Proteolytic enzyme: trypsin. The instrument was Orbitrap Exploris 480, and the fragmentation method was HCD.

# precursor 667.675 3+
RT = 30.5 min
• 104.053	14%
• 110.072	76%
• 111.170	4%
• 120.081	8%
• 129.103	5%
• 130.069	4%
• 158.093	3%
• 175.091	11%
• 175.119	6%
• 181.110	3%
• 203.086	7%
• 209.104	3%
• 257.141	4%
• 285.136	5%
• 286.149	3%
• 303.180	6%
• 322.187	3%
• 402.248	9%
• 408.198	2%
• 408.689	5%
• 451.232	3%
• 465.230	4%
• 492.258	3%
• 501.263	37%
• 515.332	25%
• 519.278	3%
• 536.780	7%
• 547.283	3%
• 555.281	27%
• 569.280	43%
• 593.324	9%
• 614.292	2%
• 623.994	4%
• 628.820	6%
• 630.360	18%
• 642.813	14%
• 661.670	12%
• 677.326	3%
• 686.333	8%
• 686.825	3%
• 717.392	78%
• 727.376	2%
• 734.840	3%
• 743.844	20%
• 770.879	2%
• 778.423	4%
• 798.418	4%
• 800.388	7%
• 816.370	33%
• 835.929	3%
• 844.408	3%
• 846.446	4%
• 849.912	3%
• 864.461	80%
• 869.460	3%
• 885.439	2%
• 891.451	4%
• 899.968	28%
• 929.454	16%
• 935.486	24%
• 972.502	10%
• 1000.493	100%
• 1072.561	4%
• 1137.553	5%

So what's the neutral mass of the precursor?
Multiplying (m/z − 1.00728) by 3 gives a neutral mass of 2000.003 Da.

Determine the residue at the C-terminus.
Arginine, i.e. R.

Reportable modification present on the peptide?
None.

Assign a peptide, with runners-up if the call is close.
MAGADRVDIAHFSDLVAGR (confidence 99%)

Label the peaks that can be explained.
104.05 [imm. M], 110.07 [imm. H], 120.08 [imm. F], 158.09 [y1-NH3], 175.09 [a2], 175.12 [y1], 181.11 [internal AH-CO], 203.09 [b2], 209.10 [internal AH], 257.14 [internal HF-CO], 285.14 [internal HF], 286.15 [y3-NH3], 303.18 [y3], 322.19 [internal IAH], 402.25 [y4], 408.69 [b8 2+], 465.23 [b9 2+], 492.26 [y9-H2O 2+], 501.26 [y9 2+], 515.33 [y5], 536.78 [y10 2+], 569.28 [b11 2+], 593.32 [y11 2+], 623.99 [y18 3+], 630.36 [y6], 642.81 [b12 2+], 661.67 [parent-H2O 3+], 677.33 [b13-H2O 2+], 686.33 [b13 2+], 717.39 [y7], 734.84 [b14-H2O 2+], 743.84 [b14 2+], 778.42 [y14 2+], 800.39 [b15 2+], 816.37 [b8], 846.45 [y8-H2O], 864.46 [y8], 885.44 [b17 2+], 891.45 [y17-NH3 2+], 899.97 [y17 2+], 929.45 [b9], 935.49 [y18 2+], 972.50 [a10], 1000.49 [b10], 1072.56 [y10], 1137.55 [b11]